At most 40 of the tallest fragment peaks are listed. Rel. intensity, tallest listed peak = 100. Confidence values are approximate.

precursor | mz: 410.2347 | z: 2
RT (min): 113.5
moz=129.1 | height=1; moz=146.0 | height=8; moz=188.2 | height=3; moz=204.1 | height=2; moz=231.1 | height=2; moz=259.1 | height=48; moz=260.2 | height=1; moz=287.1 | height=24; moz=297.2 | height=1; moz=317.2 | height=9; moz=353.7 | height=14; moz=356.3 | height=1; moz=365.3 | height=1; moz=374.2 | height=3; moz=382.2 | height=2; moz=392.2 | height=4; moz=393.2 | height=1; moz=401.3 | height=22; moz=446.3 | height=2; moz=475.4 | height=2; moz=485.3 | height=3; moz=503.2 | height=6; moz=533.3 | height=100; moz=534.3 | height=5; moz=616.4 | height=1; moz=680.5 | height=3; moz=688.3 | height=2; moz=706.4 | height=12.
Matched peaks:
204.1: y2
259.1: a2
287.1: b2
317.2: y3
374.2: b3
401.3: parent-H2O^2
485.3: b4-H2O
503.2: b4
533.3: y5
534.3: y5 M+1
616.4: b5
680.5: y6
Likeliest peptide: (+26.02)-IFSEIGK (prob. 25%)

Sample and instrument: Sample: Staphylococcus aureus subsp. aureus str. Newman. The peptides come from proteins digested with trypsin. Precursor fragmentation: CID. Fragment m/z values are accurate only to about 0.5.